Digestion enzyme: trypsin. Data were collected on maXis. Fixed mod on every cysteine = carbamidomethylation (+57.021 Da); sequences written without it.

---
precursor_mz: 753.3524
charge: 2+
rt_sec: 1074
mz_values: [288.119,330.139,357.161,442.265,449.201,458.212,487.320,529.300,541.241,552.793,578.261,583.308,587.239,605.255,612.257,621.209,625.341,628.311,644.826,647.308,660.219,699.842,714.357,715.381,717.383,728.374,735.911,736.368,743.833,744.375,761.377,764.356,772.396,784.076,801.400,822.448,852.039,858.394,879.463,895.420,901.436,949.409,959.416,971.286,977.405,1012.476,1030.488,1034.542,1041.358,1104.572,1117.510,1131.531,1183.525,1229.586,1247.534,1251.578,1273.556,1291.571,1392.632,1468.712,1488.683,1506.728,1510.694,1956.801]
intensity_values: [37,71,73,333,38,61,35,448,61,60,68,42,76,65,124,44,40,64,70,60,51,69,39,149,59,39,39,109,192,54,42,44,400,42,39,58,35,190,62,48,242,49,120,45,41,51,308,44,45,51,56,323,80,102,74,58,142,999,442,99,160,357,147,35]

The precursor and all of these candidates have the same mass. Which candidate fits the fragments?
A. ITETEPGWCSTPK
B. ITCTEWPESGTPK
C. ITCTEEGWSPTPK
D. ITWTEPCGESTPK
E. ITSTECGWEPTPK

Candidate C, ITCTEEGWSPTPK. Series b and y, matched ions: 2 for A, 6 for B, 11 for C, 3 for D and 3 for E.

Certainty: 99%
Matched peaks: {"y(4)": 442.265, "y(5)": 529.300, "y(6)": 715.381, "y(7)": 772.396, "y(8)": 901.436, "y(9)": 1030.488, "y(10)": 1131.531, "y(11)": 1291.571, "y(12)": 1392.632, "b(5)": 605.255, "b(8)": 977.405, "y(9)-H2O": 1012.476, "y(11)-H2O": 1273.556, "b(3)-H2O": 357.161, "b(4)-H2O": 458.212, "b(5)-H2O": 587.239, "a(8)": 949.409}